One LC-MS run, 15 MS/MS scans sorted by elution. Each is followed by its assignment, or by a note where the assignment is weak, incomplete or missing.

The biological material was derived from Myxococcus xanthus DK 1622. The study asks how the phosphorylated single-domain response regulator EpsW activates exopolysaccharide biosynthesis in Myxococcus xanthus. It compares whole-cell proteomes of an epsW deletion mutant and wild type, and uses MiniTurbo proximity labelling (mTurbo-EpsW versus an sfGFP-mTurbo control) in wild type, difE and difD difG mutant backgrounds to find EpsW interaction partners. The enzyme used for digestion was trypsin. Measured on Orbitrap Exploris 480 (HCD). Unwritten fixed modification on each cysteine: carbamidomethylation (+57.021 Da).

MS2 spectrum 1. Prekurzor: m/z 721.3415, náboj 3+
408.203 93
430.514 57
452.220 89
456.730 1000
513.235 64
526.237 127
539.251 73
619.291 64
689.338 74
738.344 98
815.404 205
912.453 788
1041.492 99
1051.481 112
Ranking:
#1 QAPPQESPASQEPPASQEQR (60%)
Peak labels: 456.730 y8(2+), 912.453 y8, 815.404 y7, 1041.492 y9, 738.344 b7, 408.203 y7(2+)

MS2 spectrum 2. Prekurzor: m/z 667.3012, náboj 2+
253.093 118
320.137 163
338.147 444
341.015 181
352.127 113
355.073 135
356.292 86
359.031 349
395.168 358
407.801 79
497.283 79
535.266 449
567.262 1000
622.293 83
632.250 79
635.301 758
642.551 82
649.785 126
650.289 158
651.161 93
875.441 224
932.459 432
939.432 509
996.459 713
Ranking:
#1 AEHGPSASGM[+15.9949]AFR (90%)
Calculated mass: 1332.5881 Da | Matched intensity: 78% | Protein match: 4-hydroxyphenylpyruvate dioxygenase (hppD, Q1D8M0) | Species: Myxococcus xanthus
Peak labels: 567.262 y11(2+), 635.301 prec-CH4SO(2+), 996.459 y10, 939.432 y9, 535.266 y11-CH4SO(2+), 338.147 b3, 932.459 y10-CH4SO, 395.168 b4, 875.441 y9-CH4SO, 320.137 b3-H2O, 650.289 b7, 622.293 a7

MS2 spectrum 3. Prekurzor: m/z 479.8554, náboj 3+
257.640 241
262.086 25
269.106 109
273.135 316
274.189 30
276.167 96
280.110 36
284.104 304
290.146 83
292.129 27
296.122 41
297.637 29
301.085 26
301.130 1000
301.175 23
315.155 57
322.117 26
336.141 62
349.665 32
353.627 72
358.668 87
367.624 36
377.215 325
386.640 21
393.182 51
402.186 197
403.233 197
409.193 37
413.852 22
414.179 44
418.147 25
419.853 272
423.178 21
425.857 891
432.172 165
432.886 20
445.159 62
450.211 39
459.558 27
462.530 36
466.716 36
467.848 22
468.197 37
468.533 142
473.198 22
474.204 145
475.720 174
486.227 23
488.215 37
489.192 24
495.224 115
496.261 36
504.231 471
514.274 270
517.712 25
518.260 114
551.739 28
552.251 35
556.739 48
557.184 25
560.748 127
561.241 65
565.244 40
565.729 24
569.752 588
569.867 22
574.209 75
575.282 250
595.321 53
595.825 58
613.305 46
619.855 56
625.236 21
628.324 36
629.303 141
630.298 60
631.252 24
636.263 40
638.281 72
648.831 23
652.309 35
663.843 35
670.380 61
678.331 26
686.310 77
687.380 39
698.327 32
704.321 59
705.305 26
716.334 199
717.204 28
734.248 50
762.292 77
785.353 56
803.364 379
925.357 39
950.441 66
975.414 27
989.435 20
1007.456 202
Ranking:
#1 CFHECEGDLDR (90%)
Calculated mass: 1436.5449 Da | Matched intensity: 10% | Protein match: Sigma-54 dependent transcriptional regulator, Fis family (MXAN_5048, Q1D2C0) | Species: Myxococcus xanthus
Peak labels: 575.282 y5, 403.233 y3, 518.260 y4, 290.146 y2, 686.310 y6-H2O, 574.209 b4, 445.159 b3, 704.321 y6, 734.248 b5, 280.110 a2, 367.624 b5(2+), 565.729 y9(2+)
Apparently also in the isolation window: YHMGFSSDHTTR (3+, m/z 480.21): 276.167 y2, 301.130 b2, 377.215 y3, 432.172 b3, 489.192 b4, 514.274 y4, 629.303 y5, 636.263 b5, 716.334 y6, 803.364 y7, 925.357 b8, 950.441 y8, 1007.456 y9

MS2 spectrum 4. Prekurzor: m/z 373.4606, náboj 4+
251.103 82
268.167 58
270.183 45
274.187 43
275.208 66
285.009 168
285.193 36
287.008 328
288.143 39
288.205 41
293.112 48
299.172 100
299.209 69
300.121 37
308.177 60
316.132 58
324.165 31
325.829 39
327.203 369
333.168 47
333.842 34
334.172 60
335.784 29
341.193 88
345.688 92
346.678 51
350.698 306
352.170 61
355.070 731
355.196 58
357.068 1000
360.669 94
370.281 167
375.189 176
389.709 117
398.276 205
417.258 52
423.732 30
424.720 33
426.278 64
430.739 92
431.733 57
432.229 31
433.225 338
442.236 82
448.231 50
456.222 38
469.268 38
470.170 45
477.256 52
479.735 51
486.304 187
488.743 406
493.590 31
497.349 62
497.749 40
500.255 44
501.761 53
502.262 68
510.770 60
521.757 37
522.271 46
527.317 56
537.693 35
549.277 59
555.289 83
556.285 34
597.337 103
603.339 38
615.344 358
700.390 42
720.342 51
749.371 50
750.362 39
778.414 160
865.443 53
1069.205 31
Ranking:
#1 VKGLVESYENPKK (99%)
Calculated mass: 1489.8140 Da | Matched intensity: 32% | Protein match: FHA domain/tetratricopeptide repeat protein (MXAN_5591, Q1D0U3) | Species: Myxococcus xanthus
Peak labels: 488.743 y8-H2O(2+), 615.344 y5, 433.225 y7(2+), 398.276 b4, 486.304 y4, 370.281 a4, 778.414 y6, 389.709 y6(2+), 597.337 y5-H2O, 299.172 y5-H2O(2+), 299.209 int. KGL, 275.208 y2, 497.349 b5, 308.177 y5(2+), 268.167 b3-NH3, 865.443 y7, 270.183 int. GLV, 497.749 y8(2+), 285.193 b3

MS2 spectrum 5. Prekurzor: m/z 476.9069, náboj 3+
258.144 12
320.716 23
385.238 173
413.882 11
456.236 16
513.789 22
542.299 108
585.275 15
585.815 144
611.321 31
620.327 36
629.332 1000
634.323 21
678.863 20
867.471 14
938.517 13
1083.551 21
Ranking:
#1 NTSEVLTVEGSHR (60%)
Peak labels: 456.236 y4, 585.275 y5

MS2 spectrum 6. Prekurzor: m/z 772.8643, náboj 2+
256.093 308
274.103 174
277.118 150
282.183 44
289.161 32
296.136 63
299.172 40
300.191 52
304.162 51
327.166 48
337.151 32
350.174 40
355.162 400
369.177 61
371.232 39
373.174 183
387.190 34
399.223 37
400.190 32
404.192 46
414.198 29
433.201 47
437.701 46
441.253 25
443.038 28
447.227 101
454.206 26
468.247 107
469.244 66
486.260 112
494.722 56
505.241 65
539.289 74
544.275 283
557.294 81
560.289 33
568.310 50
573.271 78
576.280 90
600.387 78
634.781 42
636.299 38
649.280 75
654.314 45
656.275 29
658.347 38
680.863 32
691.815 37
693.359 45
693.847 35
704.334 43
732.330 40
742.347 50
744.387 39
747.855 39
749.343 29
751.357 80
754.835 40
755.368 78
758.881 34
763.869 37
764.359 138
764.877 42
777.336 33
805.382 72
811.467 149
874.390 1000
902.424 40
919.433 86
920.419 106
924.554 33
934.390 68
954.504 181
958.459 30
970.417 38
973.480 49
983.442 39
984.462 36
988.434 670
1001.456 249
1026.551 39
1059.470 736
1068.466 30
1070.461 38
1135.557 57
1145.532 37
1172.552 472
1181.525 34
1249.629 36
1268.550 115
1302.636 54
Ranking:
#1 DASVLANPQSEEER (99%)
Calculated mass: 1543.7114 Da | Matched intensity: 57% | Protein match: Adenosylhomocysteinase (ahcY, Q1CY84) | Species: Myxococcus xanthus
Peak labels: 874.390 y7, 1059.470 y9, 988.434 y8, 1172.552 y10, 355.162 b4-H2O, 256.093 b3-H2O, 373.174 b4, 274.103 b3, 764.359 prec-NH3(2+), 486.260 b5, 468.247 b5-H2O, 557.294 b6, 751.357 b8-NH3, 649.280 y5, 539.289 b6-H2O, 494.722 y8(2+), 300.191 int. SVL, 304.162 y2, 433.201 y3, 437.701 y7(2+), 654.314 b7-NH3, 282.183 int. SVL-H2O, 299.172 int. LAN, 371.232 int. ASVL, 970.417 y8-H2O, 763.869 prec-H2O(2+), 777.336 y6
Apparently also in the isolation window: ERETESPATPPPAY (2+, m/z 772.87): 350.174 y3, 447.227 y4, 544.275 y5, 1001.456 b9

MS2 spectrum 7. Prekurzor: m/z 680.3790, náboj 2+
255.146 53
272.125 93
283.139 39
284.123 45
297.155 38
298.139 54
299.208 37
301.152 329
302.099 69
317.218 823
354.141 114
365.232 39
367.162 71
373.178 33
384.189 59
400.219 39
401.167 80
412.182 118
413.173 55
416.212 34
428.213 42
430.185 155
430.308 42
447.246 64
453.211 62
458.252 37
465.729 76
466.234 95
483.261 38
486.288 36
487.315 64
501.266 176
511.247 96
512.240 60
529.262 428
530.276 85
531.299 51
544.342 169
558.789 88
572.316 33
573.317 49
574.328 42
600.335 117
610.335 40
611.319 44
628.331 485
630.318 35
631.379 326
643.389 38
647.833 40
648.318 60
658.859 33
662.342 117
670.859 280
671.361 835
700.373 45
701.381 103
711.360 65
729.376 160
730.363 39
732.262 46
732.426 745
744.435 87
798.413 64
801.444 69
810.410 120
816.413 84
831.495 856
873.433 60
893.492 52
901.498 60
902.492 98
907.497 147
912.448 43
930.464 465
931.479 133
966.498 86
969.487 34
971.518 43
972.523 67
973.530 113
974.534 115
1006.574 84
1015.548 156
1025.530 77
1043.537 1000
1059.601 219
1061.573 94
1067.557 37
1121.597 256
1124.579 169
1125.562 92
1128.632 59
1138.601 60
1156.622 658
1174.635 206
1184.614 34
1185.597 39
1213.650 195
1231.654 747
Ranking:
#1 KGDEVVTSGGILGK (99%)
Calculated mass: 1358.7405 Da | Matched intensity: 64% | Protein match: Sec translocon accessory complex subunit YajC (yajC, Q1D3B5) | Species: Myxococcus xanthus
Peak labels: 1043.537 b11, 831.495 y9, 317.218 y3, 1231.654 y13, 732.426 y8, 1156.622 b12, 628.331 b6, 930.464 b10, 529.262 b5, 301.152 b3, 631.379 y7, 1059.601 y11, 1174.635 y12, 1213.650 b13, 501.266 a5, 544.342 y6, 729.376 b7, 1015.548 a11, 412.182 b4-H2O, 600.335 a6, 701.381 a7, 511.247 b5-H2O, 816.413 b8, 401.167 int. GDEV, 1025.530 b11-H2O, 465.729 b10(2+), 302.099 int. GDE, 711.360 b7-H2O, 512.240 b5-NH3, 1138.601 b12-H2O, 873.433 b9, 1128.632 a12, 284.123 b3-NH3, 912.448 b10-H2O, 430.308 y4, 428.213 b9-H2O(2+), 283.139 b3-H2O, 299.208 y3-H2O

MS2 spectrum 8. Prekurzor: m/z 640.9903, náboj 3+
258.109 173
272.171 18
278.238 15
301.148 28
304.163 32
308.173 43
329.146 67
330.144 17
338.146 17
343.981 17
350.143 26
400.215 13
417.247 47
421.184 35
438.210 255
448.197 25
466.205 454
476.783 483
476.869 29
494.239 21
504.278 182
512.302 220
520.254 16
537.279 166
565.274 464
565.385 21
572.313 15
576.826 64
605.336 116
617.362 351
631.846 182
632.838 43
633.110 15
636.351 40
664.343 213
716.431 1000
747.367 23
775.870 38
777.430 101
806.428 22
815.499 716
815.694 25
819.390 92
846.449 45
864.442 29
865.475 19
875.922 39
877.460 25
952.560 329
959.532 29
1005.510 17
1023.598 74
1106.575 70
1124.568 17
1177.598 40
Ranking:
#1 AVISGGQMATGAAFSPDGKR (90%)
Calculated mass: 1919.9523 Da | Matched intensity: 6% | Protein match: Tol-Pal system protein TolB (tolB, Q1D0D0) | Species: Myxococcus xanthus
Peak labels: 819.390 y17(2+), 1106.575 y11, 1177.598 y12, 875.922 y18(2+), 775.870 y16(2+), 877.460 y8, 747.367 y15(2+), 806.428 y7, 1005.510 y10, 572.313 y5
Apparently also in the isolation window: AGEAHVVLSLER (2+, m/z 640.85): 258.109 b3, 304.163 y2, 329.146 b4, 417.247 y3, 466.205 b5, 504.278 y4, 565.274 b6, 617.362 y5, 664.343 b7, 716.431 y6, 777.430 b8, 815.499 y7, 952.560 y8, 1023.598 y9

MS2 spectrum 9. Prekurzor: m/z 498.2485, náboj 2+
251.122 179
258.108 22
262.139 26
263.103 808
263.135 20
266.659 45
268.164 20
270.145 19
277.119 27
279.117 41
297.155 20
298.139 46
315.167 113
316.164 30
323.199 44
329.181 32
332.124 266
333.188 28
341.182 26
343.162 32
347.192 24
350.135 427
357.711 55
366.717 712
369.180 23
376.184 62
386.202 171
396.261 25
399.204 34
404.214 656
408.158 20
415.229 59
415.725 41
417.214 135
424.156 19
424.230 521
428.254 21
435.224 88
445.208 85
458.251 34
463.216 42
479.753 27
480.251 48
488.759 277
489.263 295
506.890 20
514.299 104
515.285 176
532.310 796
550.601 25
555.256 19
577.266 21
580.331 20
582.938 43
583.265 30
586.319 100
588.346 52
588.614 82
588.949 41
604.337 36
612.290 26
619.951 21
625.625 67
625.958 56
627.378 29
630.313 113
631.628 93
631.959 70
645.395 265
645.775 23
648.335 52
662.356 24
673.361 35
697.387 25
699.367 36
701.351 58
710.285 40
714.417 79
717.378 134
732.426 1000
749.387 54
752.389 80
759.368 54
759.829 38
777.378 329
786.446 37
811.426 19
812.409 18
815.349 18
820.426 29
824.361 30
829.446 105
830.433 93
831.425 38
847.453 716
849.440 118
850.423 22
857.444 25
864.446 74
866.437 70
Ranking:
#1 MFEVINDK (90%)
Calculated mass: 994.4794 Da | Matched intensity: 8% | Protein match: STAS domain-containing protein (MXAN_0670, Q1DEI5) | Species: Myxococcus xanthus
Peak labels: 489.263 y4, 251.122 a2, 717.378 y6, 864.446 y7, 376.184 y3, 588.346 y5, 279.117 b2, 699.367 y6-H2O, 262.139 y2, 408.158 b3

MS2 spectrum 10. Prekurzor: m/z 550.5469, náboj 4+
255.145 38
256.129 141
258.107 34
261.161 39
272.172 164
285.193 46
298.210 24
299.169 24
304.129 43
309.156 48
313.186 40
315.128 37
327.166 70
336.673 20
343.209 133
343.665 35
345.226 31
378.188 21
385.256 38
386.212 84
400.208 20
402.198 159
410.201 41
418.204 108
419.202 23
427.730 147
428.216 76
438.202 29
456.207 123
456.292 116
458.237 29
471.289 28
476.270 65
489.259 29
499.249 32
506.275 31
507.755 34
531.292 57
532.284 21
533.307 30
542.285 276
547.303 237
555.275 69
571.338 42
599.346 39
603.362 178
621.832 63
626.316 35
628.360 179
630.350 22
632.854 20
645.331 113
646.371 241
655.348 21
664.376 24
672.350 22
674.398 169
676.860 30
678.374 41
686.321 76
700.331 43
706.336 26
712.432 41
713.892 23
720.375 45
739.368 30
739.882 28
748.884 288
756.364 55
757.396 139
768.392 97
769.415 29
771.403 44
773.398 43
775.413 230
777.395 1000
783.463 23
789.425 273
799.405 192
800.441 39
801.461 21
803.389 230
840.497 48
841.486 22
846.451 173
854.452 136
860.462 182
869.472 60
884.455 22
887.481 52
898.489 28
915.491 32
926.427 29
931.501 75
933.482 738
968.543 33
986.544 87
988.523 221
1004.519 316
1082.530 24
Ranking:
#1 KLDLELADKSEIAQNLNER (90%)
Calculated mass: 2198.1543 Da | Matched intensity: 12% | Protein match: PilO (pilO, Q306N4) | Species: Myxococcus xanthus
Peak labels: 1004.519 b18-NH3(2+), 645.331 y5, 418.204 y3, 476.270 b13(3+), 621.832 b11(2+), 531.292 y4, 756.364 y6-NH3, 700.331 y12-NH3(2+), 773.398 y6, 678.374 b12(2+), 712.432 b6, 599.346 b5, 769.415 b14-NH3(2+), 898.489 b8, 783.463 b7, 713.892 b13(2+), 378.188 y6-H2O(2+)

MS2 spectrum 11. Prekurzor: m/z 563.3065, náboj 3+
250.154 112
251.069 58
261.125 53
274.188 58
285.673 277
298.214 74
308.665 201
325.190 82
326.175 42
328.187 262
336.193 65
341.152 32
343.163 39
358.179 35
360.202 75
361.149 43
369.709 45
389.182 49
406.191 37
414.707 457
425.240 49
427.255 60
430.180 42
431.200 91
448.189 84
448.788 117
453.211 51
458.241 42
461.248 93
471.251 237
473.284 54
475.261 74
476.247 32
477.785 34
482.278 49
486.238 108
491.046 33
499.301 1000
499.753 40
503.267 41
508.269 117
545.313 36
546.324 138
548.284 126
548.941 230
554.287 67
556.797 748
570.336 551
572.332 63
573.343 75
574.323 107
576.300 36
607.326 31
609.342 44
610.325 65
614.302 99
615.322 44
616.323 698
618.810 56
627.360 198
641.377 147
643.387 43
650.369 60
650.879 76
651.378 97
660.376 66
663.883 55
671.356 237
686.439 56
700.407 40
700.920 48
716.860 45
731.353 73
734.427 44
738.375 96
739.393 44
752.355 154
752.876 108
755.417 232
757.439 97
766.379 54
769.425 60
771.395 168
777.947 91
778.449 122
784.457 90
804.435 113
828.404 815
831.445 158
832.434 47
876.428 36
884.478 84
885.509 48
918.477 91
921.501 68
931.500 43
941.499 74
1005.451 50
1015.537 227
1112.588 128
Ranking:
#1 IAQETLDIYAPLANR (90%)
Calculated mass: 1686.8941 Da | Matched intensity: 15%
Peak labels: 570.336 y5, 285.673 y5(2+), 1015.537 y9-NH3, 771.395 b7, 641.377 y6, 508.269 y9-NH3(2+), 804.435 y7, 884.478 b8, 360.202 y3, 473.284 y4, 615.322 y11-NH3(2+)

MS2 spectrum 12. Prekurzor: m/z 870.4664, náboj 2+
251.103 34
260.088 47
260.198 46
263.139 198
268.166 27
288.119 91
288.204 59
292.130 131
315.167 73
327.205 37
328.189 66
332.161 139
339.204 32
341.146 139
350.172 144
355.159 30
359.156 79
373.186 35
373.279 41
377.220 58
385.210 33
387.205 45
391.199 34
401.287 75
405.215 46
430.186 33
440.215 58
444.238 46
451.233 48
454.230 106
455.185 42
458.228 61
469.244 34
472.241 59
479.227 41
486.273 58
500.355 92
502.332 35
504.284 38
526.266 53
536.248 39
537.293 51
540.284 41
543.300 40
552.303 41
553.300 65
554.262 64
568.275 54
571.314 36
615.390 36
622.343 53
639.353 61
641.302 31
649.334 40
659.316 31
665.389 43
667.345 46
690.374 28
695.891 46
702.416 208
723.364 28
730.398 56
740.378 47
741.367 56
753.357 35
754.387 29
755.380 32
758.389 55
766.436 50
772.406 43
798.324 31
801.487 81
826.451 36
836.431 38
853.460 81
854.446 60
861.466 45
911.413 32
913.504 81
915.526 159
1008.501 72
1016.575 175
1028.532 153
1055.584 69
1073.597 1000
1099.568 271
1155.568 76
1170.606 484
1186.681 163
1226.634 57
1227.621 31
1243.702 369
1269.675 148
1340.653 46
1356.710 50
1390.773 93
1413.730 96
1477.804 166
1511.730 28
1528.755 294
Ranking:
#1 VYSFGIGTNVSDVLLR (99%)
Calculated mass: 1738.9254 Da | Matched intensity: 47% | Protein match: von Willebrand factor type A domain protein (MXAN_0776, Q1DE81) | Species: Myxococcus xanthus
Peak labels: 1073.597 y10, 1243.702 y12, 702.416 y6, 263.139 b2, 1016.575 y9, 1477.804 y14, 1186.681 y11, 915.526 y8, 350.172 b3, 332.161 b3-H2O, 292.130 int. SFG, 1390.773 y13, 500.355 y4, 801.487 y7, 401.287 y3, 315.167 int. TNV, 1055.584 y10-H2O, 554.262 b5, 639.353 a6, 288.204 y2, 730.398 y14-H2O(2+), 526.266 a5, 405.215 int. SFGI, 667.345 b6, 695.891 y13(2+), 861.466 prec-H2O(2+), 479.227 b4-H2O, 649.334 b6-H2O, 536.248 b5-H2O, 615.390 y5, 251.103 int. YS
Apparently also in the isolation window: VIDGSVAADFTYEIIK (2+, m/z 870.96): 260.198 y2, 328.189 b3, 373.279 y3, 385.210 b4, 472.241 b5, 571.314 b6, 665.389 y5, 766.436 y6, 913.504 y7, 1028.532 y8, 1099.568 y9, 1170.606 y10, 1269.675 y11, 1356.710 y12, 1413.730 y13, 1528.755 y14

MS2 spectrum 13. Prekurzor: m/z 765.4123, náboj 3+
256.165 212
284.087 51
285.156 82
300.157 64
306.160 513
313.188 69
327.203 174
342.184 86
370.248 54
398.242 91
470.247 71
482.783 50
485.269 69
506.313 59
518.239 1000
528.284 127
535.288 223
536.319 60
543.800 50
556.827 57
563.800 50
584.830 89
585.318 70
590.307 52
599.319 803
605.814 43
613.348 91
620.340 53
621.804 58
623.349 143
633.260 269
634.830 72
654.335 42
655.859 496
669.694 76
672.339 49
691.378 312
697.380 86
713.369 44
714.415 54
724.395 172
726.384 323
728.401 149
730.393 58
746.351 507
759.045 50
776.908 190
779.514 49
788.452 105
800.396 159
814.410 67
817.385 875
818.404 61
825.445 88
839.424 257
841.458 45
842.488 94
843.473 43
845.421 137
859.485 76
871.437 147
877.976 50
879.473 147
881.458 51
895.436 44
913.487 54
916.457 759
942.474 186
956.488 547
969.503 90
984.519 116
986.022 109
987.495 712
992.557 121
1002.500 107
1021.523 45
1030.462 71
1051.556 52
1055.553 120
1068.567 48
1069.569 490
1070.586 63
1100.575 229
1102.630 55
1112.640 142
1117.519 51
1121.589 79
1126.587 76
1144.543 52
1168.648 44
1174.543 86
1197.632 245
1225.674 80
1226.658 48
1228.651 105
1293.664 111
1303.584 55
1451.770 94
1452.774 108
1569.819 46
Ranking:
#1 VSTPMLLTPEGPLIDSFHIAR (85%)
Calculated mass: 2293.2140 Da | Matched intensity: 15% | Protein match: GST N-terminal domain-containing protein (MXAN_5252, Q1D1R9) | Species: Myxococcus xanthus
Peak labels: 1069.569 b10, 726.384 y13(2+), 776.908 y14(2+), 724.395 b7-H2O, 845.421 y7, 1452.774 y13 M+1, 1451.770 y13, 613.348 y11(2+), 584.830 y10(2+), 825.445 b8-H2O, 1225.674 y11, 1126.587 b11, 669.694 y18(3+), 730.393 y6, 1051.556 b10-H2O, 713.369 y6-NH3, 1168.648 y10, 843.473 b8
Apparently also in the isolation window: AAIAASKDPMIQLAVALDPDMR (3+, m/z 766.40): 256.165 b3, 306.160 y2, 327.203 b4, 398.242 b5, 518.239 y4, 728.401 b8, 746.351 y6, 817.385 y7, 916.457 y8, 956.488 b10, 987.495 y9, 1100.575 y10, 1197.632 b12, 1569.819 y14

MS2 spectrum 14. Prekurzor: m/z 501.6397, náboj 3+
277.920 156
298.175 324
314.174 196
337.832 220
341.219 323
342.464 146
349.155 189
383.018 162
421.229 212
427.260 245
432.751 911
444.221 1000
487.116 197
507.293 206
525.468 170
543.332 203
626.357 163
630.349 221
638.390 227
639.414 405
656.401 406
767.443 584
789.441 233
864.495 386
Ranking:
#1 VLAELLPPLLPDGR (60%)
Peak labels: 444.221 y4, 432.751 y8(2+), 767.443 y7, 639.414 b6, 864.495 y8, 314.174 int. LAE

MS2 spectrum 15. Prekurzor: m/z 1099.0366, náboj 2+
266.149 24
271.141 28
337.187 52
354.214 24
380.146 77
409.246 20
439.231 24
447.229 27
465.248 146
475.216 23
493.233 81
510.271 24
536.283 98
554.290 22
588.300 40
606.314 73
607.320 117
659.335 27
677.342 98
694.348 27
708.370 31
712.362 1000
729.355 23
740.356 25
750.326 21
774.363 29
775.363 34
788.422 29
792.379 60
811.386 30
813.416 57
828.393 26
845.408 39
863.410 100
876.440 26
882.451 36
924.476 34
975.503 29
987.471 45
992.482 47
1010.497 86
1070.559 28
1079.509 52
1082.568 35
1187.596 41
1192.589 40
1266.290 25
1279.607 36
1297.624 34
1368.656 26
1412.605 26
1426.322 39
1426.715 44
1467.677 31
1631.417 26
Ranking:
#1 SYELLADAFSLSSTPPAAQAAS (99%)
Calculated mass: 2196.0586 Da | Matched intensity: 77% | Protein match: Luciferase-like monooxygenase (MXAN_3632, Q1D6A4) | Species: Myxococcus xanthus
Peak labels: 712.362 y8, 465.248 int. PPAAQ, 863.410 b8, 536.283 int. PPAAQA, 677.342 b6, 1010.497 b9, 493.233 b4, 380.146 b3, 606.314 b5, 792.379 b7, 813.416 y9, 1079.509 b10-H2O, 337.187 int. PPAA, 992.482 b9-H2O, 987.471 y11, 1187.596 y13, 588.300 b5-H2O, 1192.589 b11-H2O, 845.408 b8-H2O, 1279.607 b12-H2O, 1082.568 y12-H2O, 1297.624 b12, 1467.677 b14-H2O, 774.363 b7-H2O, 271.141 int. AAQ, 694.348 y8-H2O, 659.335 b6-H2O, 266.149 int. PPA, 439.231 int. PAAQA, 510.271 int. PAAQAA, 475.216 b4-H2O